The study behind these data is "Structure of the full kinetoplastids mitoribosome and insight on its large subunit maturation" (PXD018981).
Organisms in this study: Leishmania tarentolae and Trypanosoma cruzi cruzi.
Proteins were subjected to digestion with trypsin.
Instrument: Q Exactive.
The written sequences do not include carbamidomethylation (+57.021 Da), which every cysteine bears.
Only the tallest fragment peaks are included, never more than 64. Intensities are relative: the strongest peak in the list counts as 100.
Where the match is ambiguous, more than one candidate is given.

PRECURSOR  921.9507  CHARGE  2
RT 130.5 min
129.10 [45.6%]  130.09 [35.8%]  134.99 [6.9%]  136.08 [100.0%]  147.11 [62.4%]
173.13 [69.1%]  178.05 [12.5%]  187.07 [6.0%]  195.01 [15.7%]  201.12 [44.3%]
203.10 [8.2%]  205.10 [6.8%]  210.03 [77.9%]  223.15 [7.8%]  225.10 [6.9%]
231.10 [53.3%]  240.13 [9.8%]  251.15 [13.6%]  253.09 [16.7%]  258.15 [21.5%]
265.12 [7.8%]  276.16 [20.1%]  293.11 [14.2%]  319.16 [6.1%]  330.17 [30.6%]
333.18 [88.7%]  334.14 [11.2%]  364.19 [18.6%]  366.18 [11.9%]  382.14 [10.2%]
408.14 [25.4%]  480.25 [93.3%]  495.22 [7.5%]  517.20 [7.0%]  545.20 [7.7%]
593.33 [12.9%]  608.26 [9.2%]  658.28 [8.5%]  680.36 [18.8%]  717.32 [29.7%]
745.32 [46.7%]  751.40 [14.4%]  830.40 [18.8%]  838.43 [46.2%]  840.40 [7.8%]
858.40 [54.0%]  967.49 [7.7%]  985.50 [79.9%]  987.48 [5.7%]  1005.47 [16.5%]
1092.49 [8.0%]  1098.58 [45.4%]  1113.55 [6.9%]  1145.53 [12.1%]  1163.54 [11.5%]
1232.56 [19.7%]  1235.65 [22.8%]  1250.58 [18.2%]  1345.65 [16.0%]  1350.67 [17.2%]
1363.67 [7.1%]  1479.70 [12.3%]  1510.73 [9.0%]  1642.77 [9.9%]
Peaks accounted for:
147.11	y1 +K
276.16	y2 +E
333.18	y3 +G
480.25	y4 +F
593.33	y5 +I
680.36	y6 +S
751.40	y7 +A
838.43	y8 +S
985.50	y9 +F
1098.58	y10 +L
1235.65	y11 +H
1350.67	y12 +D
1479.70	y13 +E
1642.77	y14 +Y
201.12	b2 +SL
364.19	b3 +Y
608.26	b5 +ED
745.32	b6 +H
858.40	b7 +L
1005.47	b8 +F
1092.49	b9 +S
1163.54	b10 +A
1250.58	b11 +S
1363.67	b12 +I
1510.73	b13 +F
129.10	y1-H2O
130.09	y1-NH3
258.15	y2-H2O
967.49	y9-H2O
840.40	b7-H2O
1145.53	b10-H2O
1232.56	b11-H2O
1345.65	b12-H2O
173.13	a2
717.32	a6
187.07	int GE
205.10	int FG
223.15	int HL-CO
225.10	int DH-CO
251.15	int HL
253.09	int DH
265.12	int YE-CO
293.11	int YE
334.14	int FGE
366.18	int DHL
382.14	int EDH
408.14	int YED
495.22	int EDHL
545.20	int YEDH
136.08	imm(Y)
Suggested sequence: SLYEDHLFSASIFGEK
Chance of being right: 99%
PTMs: none
Calculated monoisotopic mass: 1841.8836 Da
Explained intensity: 83%
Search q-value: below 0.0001
Organism: Leishmania tarentolae
Order not shown by the fragments: S1-L2